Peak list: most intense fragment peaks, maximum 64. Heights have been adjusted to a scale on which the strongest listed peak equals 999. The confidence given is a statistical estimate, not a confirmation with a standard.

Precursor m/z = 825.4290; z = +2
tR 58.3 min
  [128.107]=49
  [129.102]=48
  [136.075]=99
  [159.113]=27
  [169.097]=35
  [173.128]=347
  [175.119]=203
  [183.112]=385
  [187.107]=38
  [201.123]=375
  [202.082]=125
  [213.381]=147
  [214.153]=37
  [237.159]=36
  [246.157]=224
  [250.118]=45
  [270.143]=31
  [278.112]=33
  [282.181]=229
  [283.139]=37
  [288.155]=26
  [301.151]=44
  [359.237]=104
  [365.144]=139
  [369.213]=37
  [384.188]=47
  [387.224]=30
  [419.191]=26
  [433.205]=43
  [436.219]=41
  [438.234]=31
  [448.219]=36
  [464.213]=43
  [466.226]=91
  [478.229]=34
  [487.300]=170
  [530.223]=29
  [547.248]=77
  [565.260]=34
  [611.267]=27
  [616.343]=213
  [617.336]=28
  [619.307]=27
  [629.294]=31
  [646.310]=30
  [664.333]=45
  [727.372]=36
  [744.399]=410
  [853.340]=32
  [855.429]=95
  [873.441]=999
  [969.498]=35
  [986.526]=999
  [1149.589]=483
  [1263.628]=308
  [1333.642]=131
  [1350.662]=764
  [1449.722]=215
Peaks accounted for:
* 175.119 = y1 +R
* 246.157 = y2 +A
* 359.237 = y3 +I
* 487.300 = y4 +Q
* 616.343 = y5 +E
* 744.399 = y6 +Q
* 873.441 = y7 +E
* 986.526 = y8 +I
* 1149.589 = y9 +Y
* 1263.628 = y10 +N
* 1350.662 = y11 +S
* 1449.722 = y12 +V
* 201.123 = b2 +VT
* 387.224 = b4 +VS
* 664.333 = b6 +NY
* 727.372 = y6-NH3
* 855.429 = y7-H2O
* 969.498 = y8-NH3
* 1333.642 = y11-NH3
* 183.112 = b2-H2O
* 282.181 = b3-H2O
* 369.213 = b4-H2O
* 173.128 = a2
* 159.113 = internal-VS-CO
* 169.097 = internal-VS-H2O
* 187.107 = internal-VS
* 202.082 = internal-SN
* 250.118 = internal-NY-CO
* 270.143 = internal-TVS-H2O
* 278.112 = internal-NY
* 283.139 = internal-VSN-H2O
* 288.155 = internal-TVS
* 301.151 = internal-VSN
* 365.144 = internal-SNY
* 464.213 = internal-VSNY
* 478.229 = internal-SNYI
* 136.075 = immonium Y
Sequence: VTVSNYIEQEQIAR (almost certain, 99%)
PTMs: none; Calculated monoisotopic mass: 1648.8420 Da; Precursor error: +0.8 ppm; Protein: Complement component C3 (DPMN_128616, A0A9D4H4B5); Position in protein: 842-855; Precursor neutral mass: 1648.843 Da

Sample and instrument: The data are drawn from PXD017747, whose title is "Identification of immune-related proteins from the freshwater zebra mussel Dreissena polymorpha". Species of origin: Dreissena polymorpha. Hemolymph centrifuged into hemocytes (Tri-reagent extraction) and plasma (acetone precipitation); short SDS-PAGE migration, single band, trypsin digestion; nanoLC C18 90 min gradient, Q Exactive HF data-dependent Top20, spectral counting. The protease used was trypsin. These spectra were measured on Q Exactive HF.